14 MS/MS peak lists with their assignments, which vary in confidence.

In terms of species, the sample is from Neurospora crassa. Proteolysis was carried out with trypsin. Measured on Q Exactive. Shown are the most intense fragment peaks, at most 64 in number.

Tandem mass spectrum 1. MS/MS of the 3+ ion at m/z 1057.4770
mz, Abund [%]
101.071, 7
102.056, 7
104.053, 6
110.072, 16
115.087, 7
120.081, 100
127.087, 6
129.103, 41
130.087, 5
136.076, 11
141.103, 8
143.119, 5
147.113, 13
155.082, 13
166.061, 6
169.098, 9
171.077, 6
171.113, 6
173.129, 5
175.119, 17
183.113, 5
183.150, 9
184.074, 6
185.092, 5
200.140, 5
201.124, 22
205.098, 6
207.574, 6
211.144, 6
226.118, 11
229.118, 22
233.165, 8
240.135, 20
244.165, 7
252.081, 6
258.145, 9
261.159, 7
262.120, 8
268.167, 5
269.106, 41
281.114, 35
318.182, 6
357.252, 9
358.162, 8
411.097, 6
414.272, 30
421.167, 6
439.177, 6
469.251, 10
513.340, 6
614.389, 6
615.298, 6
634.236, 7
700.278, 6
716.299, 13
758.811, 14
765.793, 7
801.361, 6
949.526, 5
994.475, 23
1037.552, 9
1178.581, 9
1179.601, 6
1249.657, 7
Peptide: MHTS(+79.97)PPHSSSSSLSTVDTANDSFTTVGPLK isolated at M+2 - tentative or MHT(+79.97)SPPHSSSSSLSTVDTANDSFTTVGPLK isolated at M+2 - speculative or MHTSPPHSSSSSLS(+79.97)TVDTANDSFTTVGPLK isolated at M+2 - speculative or MHTSPPHSSSSSLSTVDT(+79.97)ANDSFTTVGPLK isolated at M+2 - speculative
The site of the modification is ambiguous.
Labelled peaks for the leading candidate: 120.081 = imm. F | 269.106 = b2 | 129.103 = y1-H2O | 414.272 = y4 | 240.135 = internal TVG-H2O | 110.072 = imm. H | 147.113 = y1 | 357.252 = y3 | 258.145 = internal TVG | 1249.657 = y12 | 104.053 = imm. M | 439.177 = b4-H3PO4 | 614.389 = y6 | 513.340 = y5 | 130.087 = y1-NH3 | 949.526 = y9 | 268.167 = internal GPL

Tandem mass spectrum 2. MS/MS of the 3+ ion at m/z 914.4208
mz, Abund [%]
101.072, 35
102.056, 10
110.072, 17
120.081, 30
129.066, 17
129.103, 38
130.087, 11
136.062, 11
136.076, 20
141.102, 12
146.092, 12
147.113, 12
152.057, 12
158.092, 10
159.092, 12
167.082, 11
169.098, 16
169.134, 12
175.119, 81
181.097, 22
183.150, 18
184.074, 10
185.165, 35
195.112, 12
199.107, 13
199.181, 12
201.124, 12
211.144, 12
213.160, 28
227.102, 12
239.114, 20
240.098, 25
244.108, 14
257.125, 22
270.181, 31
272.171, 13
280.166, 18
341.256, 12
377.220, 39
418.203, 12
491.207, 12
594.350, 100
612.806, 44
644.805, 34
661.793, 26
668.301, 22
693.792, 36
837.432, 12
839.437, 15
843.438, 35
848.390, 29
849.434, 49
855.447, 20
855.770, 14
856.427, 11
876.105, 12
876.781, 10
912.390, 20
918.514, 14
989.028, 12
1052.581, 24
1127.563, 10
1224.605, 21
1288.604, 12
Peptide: VLGVGWEDLQQQPPLS(+79.97)PM(+15.99)SYQDR isolated at M+2 - fair
Labelled peaks: 175.119 = y1 | 693.792 = y11(2+) | 185.165 = a2 | 101.072 = imm. Q | 644.805 = y11-H3PO4(2+) | 270.181 = b3 | 848.390 = y7-CH4SO | 213.160 = b2 | 661.793 = y11-CH4SO(2+) | 668.301 = y5 | 136.076 = imm. Y | 912.390 = y7 | 159.092 = imm. W | 491.207 = y8-H3PO4(2+) | 1288.604 = y11-H3PO4 | 418.203 = y3 | 856.427 = b8 | 158.092 = y1-NH3 | 102.056 = imm. E

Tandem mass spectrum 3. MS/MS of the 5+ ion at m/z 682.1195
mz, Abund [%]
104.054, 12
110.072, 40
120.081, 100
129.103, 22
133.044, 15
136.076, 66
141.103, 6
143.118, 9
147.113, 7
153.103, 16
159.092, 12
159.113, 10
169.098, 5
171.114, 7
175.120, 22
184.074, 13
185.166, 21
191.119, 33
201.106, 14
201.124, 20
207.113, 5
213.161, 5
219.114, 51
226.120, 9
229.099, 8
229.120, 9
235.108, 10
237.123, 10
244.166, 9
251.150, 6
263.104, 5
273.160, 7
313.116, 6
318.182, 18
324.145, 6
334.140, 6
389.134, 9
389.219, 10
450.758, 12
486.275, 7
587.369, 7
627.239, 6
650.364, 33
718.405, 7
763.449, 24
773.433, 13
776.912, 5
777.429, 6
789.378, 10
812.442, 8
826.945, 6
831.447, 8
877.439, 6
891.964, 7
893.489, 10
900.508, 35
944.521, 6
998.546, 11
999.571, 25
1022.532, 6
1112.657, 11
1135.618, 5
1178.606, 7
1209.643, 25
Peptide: FAVAPMC(+57.02)TYSADDGHMTDWHLVHLGSFALR isolated at M+1 - good
Elemental formula: C152H221N41O43S3
Cleavages seen: 12 of 29
Labelled peaks: 120.081 = imm. F | 136.076 = imm. Y | 219.114 = b2 | 110.072 = imm. H | 900.508 = y8 | 650.364 = y6 | 191.119 = a2 | 999.571 = y9 | 763.449 = y7 | 175.120 = y1 | 185.166 = internal LV-CO | 318.182 = b3 | 133.044 = imm. C(cam) | 201.106 = b2-H2O | 159.092 = imm. W | 104.054 = imm. M | 450.758 = y8(2+) | 1112.657 = y10 | 389.219 = b4 | 235.108 = internal SF | 143.118 = internal AV-CO | 389.134 = internal PMC(+57.02) | 891.964 = y15(2+) | 486.275 = b5 | 171.114 = internal AV | 718.405 = y12(2+) | 251.150 = internal HL | 141.103 = internal AP-CO | 324.145 = internal WH | 169.098 = internal AP | 207.113 = internal SF-CO | 213.161 = internal LV

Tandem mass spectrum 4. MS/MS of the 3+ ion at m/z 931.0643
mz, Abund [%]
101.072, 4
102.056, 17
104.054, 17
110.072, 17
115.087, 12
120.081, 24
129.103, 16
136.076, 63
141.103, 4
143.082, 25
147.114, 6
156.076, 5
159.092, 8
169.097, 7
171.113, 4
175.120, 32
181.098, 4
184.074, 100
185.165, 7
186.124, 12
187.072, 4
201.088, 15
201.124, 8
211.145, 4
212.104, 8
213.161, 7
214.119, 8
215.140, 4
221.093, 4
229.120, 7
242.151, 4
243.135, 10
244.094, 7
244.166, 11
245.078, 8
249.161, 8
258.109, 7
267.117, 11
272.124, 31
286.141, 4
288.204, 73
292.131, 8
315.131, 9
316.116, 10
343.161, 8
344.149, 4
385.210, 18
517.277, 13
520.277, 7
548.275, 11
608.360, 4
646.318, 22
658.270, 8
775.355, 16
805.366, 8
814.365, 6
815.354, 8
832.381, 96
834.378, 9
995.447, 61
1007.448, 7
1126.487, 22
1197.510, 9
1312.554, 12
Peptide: AAELYQEMAENVEDAMYGEENDLR isolated at M+1 - tentative or AAELYQEMAEN(+0.98)VEDAMYGEENDLR - tentative
A deamidated peptide is hard to tell from a heavier isotope of the unmodified one.
Labelled peaks for the leading candidate: 832.381 = y7 | 288.204 = y2 | 136.076 = imm. Y | 995.447 = y8 | 175.120 = y1 | 272.124 = b3 | 143.082 = b2 | 1126.487 = y9 | 646.318 = y5 | 385.210 = b4 | 104.054 = imm. M | 102.056 = imm. E | 775.355 = y6 | 201.088 = internal AE | 517.277 = y4 | 115.087 = a2 | 186.124 = internal NV-CO | 1312.554 = y11 | 548.275 = b5 | 243.135 = internal EL | 316.116 = internal EDA | 1197.510 = y10 | 315.131 = internal AEN | 292.131 = internal YQ | 805.366 = b7 | 201.124 = internal VE-CO | 815.354 = y7-NH3 | 214.119 = internal NV | 343.161 = internal ENV | 245.078 = internal ED | 244.094 = internal EN | 258.109 = internal QE | 520.277 = a5 | 1007.448 = b9 | 229.120 = internal VE | 814.365 = y7-H2O | 101.072 = imm. Q | 344.149 = internal VED | 215.140 = internal EL-CO | 187.072 = internal DA | 221.093 = internal YG

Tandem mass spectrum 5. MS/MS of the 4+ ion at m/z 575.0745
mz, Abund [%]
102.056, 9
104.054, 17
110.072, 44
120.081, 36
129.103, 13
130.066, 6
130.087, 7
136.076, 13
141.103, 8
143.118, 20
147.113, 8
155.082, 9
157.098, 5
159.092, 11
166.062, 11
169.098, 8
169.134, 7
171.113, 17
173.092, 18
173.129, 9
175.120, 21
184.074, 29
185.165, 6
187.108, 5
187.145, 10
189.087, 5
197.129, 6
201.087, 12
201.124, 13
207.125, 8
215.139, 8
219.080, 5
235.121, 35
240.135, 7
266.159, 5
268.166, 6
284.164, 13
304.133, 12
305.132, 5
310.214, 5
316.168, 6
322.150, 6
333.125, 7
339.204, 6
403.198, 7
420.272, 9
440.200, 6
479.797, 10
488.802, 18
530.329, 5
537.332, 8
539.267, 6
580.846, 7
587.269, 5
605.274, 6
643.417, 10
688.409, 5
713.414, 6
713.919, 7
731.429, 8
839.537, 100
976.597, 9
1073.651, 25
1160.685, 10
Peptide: VAMSFSVLSTISPHPVLILER isolated at M+1 - good
Elemental formula: C105H174N26O29S
Cleavages seen: 9 of 20
Labelled peaks: 839.537 = y7 | 110.072 = imm. H | 120.081 = imm. F | 235.121 = internal PH | 1073.651 = y9 | 175.120 = y1 | 143.118 = a2 | 488.802 = y8(2+) | 104.054 = imm. M | 171.113 = b2 | 201.124 = internal LS | 1160.685 = y10 | 643.417 = y5 | 187.145 = internal TI-CO | 479.797 = y8-H2O(2+) | 102.056 = imm. E | 173.129 = internal LS-CO | 420.272 = y7(2+) | 976.597 = y8 | 537.332 = y9(2+) | 731.429 = y13(2+) | 169.098 = internal SV-H2O | 207.125 = internal PH-CO | 215.139 = internal TI | 580.846 = y10(2+) | 169.134 = internal PV-CO | 322.150 = internal SPH | 197.129 = internal PV | 605.274 = b6-H2O | 310.214 = internal PVL | 187.108 = internal SV | 530.329 = y4 | 219.080 = internal MS | 189.087 = internal ST

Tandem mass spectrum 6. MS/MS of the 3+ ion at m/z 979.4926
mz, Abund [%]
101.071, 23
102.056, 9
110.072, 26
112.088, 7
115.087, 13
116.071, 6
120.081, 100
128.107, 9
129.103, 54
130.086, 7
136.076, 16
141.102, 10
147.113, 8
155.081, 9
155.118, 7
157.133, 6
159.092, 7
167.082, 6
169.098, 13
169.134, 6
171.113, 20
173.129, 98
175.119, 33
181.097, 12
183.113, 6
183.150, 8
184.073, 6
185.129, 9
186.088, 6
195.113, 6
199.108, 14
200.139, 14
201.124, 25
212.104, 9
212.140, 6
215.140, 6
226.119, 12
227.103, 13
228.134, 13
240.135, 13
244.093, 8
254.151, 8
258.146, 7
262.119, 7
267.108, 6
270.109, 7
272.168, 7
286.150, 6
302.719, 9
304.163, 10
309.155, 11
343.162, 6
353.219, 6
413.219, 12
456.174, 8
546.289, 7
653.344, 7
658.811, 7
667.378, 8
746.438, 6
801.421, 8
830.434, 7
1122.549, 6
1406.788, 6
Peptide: KIEQPAPENDLSLVS(+79.97)SWVDTLKQEK isolated at M+2 - speculative or KIEQPAPENDLSLVSS(+79.97)WVDTLKQEK isolated at M+2 - speculative or KIEQPAPENDLS(+79.97)LVSSWVDTLKQEK isolated at M+2 - speculative
The site of the modification is ambiguous.
Labelled peaks for the leading candidate: 129.103 = y1-H2O | 101.071 = imm. Q | 102.056 = imm. E | 667.378 = b6 | 147.113 = y1 | 801.421 = y14-H3PO4(2+) | 258.146 = y2-H2O | 130.086 = y1-NH3 | 159.092 = imm. W | 746.438 = y6 | 1122.549 = b10 | 353.219 = b3-H2O

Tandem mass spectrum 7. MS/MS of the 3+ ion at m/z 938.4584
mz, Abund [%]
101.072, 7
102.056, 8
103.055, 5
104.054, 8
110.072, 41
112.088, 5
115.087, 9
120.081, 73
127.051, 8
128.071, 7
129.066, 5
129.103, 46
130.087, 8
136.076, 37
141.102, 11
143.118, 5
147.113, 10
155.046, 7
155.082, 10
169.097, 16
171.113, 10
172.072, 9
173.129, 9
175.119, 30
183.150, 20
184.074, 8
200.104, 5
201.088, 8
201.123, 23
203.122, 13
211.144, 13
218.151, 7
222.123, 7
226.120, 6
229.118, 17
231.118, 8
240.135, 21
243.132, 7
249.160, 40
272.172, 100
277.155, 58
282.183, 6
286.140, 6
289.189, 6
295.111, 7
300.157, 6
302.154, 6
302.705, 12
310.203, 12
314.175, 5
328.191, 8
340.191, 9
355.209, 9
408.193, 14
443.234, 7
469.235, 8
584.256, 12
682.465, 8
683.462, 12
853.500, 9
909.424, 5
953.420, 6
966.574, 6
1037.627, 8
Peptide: LYMVAEPLEEDLC(+57.02)LAIEAGKIT(+79.97)PR isolated at M+2 - good
Elemental formula: C121H200N29O41PS2
Cleavages seen: 4 of 23
Labelled peaks: 272.172 = y2 | 277.155 = b2 | 249.160 = a2 | 136.076 = imm. Y | 175.119 = y1 | 408.193 = b3 | 584.256 = internal PLEED | 355.209 = y3-H3PO4 | 853.500 = y8-H3PO4 | 102.056 = imm. E | 1037.627 = y10-H3PO4 | 104.054 = imm. M | 966.574 = y9-H3PO4 | 300.157 = internal VAE | 302.154 = internal MVA | 112.088 = imm. R-NH3

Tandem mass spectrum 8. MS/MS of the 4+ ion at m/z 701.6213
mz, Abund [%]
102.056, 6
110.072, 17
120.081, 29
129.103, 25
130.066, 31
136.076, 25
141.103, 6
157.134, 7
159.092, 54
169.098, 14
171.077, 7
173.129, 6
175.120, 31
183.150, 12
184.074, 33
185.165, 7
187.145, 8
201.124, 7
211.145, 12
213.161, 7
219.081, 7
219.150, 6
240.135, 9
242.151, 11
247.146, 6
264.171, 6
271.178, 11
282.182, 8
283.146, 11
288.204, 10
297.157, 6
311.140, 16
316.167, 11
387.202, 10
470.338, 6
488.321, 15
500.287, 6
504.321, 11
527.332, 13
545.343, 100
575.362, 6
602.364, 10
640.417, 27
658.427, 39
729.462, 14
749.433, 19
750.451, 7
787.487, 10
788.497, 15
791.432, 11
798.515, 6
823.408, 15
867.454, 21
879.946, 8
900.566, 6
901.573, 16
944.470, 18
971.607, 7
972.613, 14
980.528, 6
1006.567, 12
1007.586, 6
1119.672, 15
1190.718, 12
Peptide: KYLVATDLSEESTHALEWAIGTVLR isolated at M+1 - firm
Elemental formula: C126H200N32O40
Cleavages seen: 12 of 24
Labelled peaks: 545.343 = y5 | 159.092 = imm. W | 658.427 = y6 | 175.120 = y1 | 640.417 = y6-H2O | 136.076 = imm. Y | 944.470 = b17(2+) | 110.072 = imm. H | 823.408 = b15(2+) | 488.321 = y4 | 729.462 = y7 | 527.332 = y5-H2O | 271.178 = y2-NH3 | 504.321 = b4 | 242.151 = internal AIG | 791.432 = b7 | 288.204 = y2 | 879.946 = b16(2+) | 213.161 = internal LV | 185.165 = internal LV-CO | 201.124 = internal LS | 102.056 = imm. E | 575.362 = b5 | 173.129 = internal LS-CO | 264.171 = a2

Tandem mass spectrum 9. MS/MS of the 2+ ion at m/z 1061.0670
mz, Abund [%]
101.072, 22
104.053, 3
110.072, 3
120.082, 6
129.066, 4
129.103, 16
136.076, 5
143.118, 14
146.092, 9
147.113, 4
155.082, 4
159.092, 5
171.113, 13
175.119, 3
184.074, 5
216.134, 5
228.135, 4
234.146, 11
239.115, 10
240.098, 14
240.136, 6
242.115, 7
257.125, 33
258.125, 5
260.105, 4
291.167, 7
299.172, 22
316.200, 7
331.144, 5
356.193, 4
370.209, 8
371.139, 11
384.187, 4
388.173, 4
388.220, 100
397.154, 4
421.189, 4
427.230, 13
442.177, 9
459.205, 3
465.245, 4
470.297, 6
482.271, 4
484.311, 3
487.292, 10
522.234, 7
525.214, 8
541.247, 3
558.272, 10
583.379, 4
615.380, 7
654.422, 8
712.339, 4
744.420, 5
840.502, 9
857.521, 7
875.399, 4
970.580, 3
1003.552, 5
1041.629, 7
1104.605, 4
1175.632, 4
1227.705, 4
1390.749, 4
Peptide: AVQQMATYWAILEKVPGSK isolated at M+1 - firm
Elemental formula: C97H154N24O27S
Cleavages seen: 16 of 18
Labelled peaks: 388.220 = y4 | 257.125 = internal QQ | 101.072 = imm. Q | 299.172 = b3 | 129.103 = y1-H2O | 143.118 = a2 | 427.230 = b4 | 171.113 = b2 | 234.146 = y2 | 558.272 = b5 | 487.292 = y5 | 370.209 = y4-H2O | 291.167 = y3 | 242.115 = internal PGS | 1041.629 = y10 | 615.380 = y6 | 522.234 = internal ATYW | 857.521 = y8 | 470.297 = internal LEKV | 331.144 = internal QMA | 744.420 = y7 | 258.125 = internal WA | 159.092 = imm. W | 216.134 = y2-H2O | 136.076 = imm. Y | 147.113 = y1 | 1227.705 = y11 | 228.135 = internal VQ | 712.339 = b7-H2O | 260.105 = internal QM | 875.399 = b8-H2O | 421.189 = internal YWA | 155.082 = internal PG | 1390.749 = y12 | 356.193 = internal VQQ | 104.053 = imm. M | 970.580 = y9 | 484.311 = internal ILEK | 459.205 = internal QQMA | 541.247 = b5-NH3

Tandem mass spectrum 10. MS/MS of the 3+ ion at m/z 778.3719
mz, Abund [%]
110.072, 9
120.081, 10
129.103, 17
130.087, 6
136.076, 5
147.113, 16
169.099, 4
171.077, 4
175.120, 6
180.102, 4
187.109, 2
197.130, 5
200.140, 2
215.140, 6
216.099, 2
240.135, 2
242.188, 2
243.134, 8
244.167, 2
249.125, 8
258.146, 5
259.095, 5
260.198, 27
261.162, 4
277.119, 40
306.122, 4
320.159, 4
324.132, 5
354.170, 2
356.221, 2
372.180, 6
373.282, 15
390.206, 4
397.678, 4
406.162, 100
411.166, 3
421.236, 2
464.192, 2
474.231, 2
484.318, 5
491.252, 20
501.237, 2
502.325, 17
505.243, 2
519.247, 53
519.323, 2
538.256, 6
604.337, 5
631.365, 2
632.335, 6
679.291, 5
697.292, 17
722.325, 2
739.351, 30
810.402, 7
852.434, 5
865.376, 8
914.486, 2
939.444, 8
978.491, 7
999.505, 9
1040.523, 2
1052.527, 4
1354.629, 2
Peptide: ADHSASGAPALSTNIESGKFDEK isolated at M+1 - good or ADHSASGAPALSTN(+0.98)IESGKFDEK - speculative
A deamidated peptide is hard to tell from a heavier isotope of the unmodified one.
Elemental formula: C98H154N28O38
Cleavages seen: 10 of 22
Labelled peaks for the leading candidate: 697.292 = b8 | 129.103 = y1-H2O | 147.113 = y1 | 120.081 = imm. F | 110.072 = imm. H | 865.376 = b10 | 939.444 = y8 | 810.402 = y7 | 130.087 = y1-NH3 | 538.256 = y4 | 679.291 = b8-H2O | 324.132 = b3 | 258.146 = y2-H2O | 306.122 = b3-H2O | 1052.527 = y9 | 397.678 = b9(2+) | 411.166 = b4 | 464.192 = b5-H2O | 240.135 = internal APA | 216.099 = internal ASG

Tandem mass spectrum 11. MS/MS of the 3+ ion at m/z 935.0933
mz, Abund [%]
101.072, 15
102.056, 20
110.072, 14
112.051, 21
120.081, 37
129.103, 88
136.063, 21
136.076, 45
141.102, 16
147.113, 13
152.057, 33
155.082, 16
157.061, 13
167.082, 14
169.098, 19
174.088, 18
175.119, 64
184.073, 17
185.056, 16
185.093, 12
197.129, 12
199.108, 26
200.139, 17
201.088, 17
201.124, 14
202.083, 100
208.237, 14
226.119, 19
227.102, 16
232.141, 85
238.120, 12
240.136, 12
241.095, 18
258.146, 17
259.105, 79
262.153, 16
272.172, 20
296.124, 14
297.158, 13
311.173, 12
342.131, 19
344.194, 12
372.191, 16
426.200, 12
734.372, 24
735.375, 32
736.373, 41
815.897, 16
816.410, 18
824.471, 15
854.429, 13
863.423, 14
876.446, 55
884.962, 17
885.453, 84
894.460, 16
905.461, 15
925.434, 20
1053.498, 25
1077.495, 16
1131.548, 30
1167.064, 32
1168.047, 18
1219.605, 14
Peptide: NSGLAGVTTASDSRADINS(+79.97)PYLQGDGR isolated at M+1 - tentative or NSGLAGVTTASDS(+79.97)RADINSPYLQGDGR isolated at M+1 - speculative
The site of the modification is ambiguous.
Labelled peaks for the leading candidate: 202.083 = b2 | 232.141 = y2 | 259.105 = b3 | 175.119 = y1 | 136.076 = imm. Y | 1167.064 = y23-H3PO4(2+) | 1131.548 = y22-H3PO4(2+) | 1053.498 = y20-H3PO4(2+) | 241.095 = b3-H2O | 174.088 = y3(2+) | 184.073 = b2-H2O | 258.146 = internal SGL | 372.191 = b4 | 185.056 = b2-NH3 | 815.897 = y15-H3PO4(2+) | 101.072 = imm. Q | 240.136 = internal SGL-H2O | 344.194 = a4 | 426.200 = b5-NH3

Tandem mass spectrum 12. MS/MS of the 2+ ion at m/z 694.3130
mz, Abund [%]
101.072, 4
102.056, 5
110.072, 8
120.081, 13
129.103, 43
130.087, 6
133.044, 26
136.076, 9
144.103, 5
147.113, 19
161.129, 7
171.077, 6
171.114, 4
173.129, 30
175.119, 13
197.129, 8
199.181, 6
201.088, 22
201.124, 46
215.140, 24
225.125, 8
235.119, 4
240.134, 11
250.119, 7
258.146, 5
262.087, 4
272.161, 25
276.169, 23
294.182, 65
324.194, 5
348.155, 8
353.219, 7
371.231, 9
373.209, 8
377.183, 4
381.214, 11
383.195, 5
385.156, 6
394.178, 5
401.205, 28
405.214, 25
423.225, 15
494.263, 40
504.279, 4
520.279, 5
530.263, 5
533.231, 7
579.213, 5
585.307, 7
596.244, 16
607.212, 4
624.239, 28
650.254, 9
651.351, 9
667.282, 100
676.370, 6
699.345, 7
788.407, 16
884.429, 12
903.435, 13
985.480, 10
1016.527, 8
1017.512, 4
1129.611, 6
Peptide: KFEM(+15.99)NNMQSNK isolated at M+1 - speculative or KFEMNNM(+15.99)QSNK isolated at M+1 - speculative
The site of the modification is ambiguous.
Labelled peaks for the leading candidate: 129.103 = y1-H2O | 405.214 = b3 | 276.169 = b2 | 147.113 = y1 | 120.081 = imm. F | 130.087 = y1-NH3 | 102.056 = imm. E | 101.072 = imm. Q

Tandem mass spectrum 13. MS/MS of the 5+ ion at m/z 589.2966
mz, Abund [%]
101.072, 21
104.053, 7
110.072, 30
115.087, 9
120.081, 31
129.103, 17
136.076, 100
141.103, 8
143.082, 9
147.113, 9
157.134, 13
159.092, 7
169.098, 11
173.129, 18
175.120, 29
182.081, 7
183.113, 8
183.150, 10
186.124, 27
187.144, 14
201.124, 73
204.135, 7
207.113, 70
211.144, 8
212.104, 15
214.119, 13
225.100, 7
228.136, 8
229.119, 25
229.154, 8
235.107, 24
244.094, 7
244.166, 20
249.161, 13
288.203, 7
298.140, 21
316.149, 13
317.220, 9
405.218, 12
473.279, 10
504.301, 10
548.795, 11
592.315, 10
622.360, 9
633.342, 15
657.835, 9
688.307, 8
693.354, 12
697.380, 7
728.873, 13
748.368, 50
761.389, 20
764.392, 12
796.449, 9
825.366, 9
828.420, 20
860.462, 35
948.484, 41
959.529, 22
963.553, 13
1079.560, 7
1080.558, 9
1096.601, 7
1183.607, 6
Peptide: AYINTNHPNFLGAAAAMSHVVSNKQER isolated at M+2 - tentative or AYINTN(+0.98)HPNFLGAAAAMSHVVSNKQER isolated at M+1 - speculative or AYINTNHPN(+0.98)FLGAAAAMSHVVSNKQER isolated at M+1 - speculative or AYIN(+0.98)TNHPNFLGAAAAMSHVVSNKQER isolated at M+1 - speculative
A deamidated peptide is hard to tell from a heavier isotope of the unmodified one.
Labelled peaks for the leading candidate: 136.076 = imm. Y | 207.113 = a2 | 860.462 = y7 | 120.081 = imm. F | 110.072 = imm. H | 175.120 = y1 | 235.107 = b2 | 959.529 = y8 | 101.072 = imm. Q | 828.420 = y16(2+) | 761.389 = y6 | 212.104 = internal PN | 728.873 = y13(2+) | 214.119 = internal AAA | 764.392 = y14(2+) | 693.354 = y12(2+) | 548.795 = y9(2+) | 592.315 = y10(2+) | 1080.558 = y9-NH3+i | 657.835 = y11(2+) | 115.087 = internal AA-CO | 143.082 = internal AA | 228.136 = internal IN | 104.053 = imm. M | 1079.560 = y9-NH3 | 225.100 = internal SH

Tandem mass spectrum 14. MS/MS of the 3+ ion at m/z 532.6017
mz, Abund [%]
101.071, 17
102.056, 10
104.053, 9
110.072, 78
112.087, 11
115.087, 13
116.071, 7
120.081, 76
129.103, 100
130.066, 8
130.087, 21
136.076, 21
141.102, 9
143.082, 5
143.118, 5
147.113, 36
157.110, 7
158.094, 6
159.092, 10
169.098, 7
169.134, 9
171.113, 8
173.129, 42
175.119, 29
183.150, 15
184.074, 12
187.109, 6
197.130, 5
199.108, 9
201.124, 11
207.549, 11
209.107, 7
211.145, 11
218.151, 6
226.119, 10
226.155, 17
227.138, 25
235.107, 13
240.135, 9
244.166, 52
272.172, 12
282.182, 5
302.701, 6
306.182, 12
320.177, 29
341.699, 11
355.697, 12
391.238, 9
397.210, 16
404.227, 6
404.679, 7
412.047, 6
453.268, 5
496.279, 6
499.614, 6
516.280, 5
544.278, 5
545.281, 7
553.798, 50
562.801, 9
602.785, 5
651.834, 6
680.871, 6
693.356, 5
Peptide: RRAS(+79.97)WAPLADFPK isolated at M+1 - firm
Elemental formula: C70H108N21O20P
Cleavages seen: 6 of 12
Labelled peaks: 129.103 = y1-H2O | 120.081 = imm. F | 244.166 = y2 | 553.798 = b10-H3PO4(2+) | 147.113 = y1 | 320.177 = b5-H3PO4(2+) | 227.138 = y2-NH3 | 130.087 = y1-NH3 | 226.155 = y2-H2O | 397.210 = internal PLAD | 355.697 = b6-H3PO4(2+) | 112.087 = imm. R-NH3 | 159.092 = imm. W | 391.238 = y3 | 404.679 = b6(2+) | 545.281 = b9(2+) | 157.110 = b2(2+) | 404.227 = b7-H3PO4(2+) | 496.279 = b9-H3PO4(2+) | 499.614 = p-H3PO4(3+) | 282.182 = internal APL | 453.268 = b4-H3PO4 | 544.278 = internal PLADF | 602.785 = b10(2+)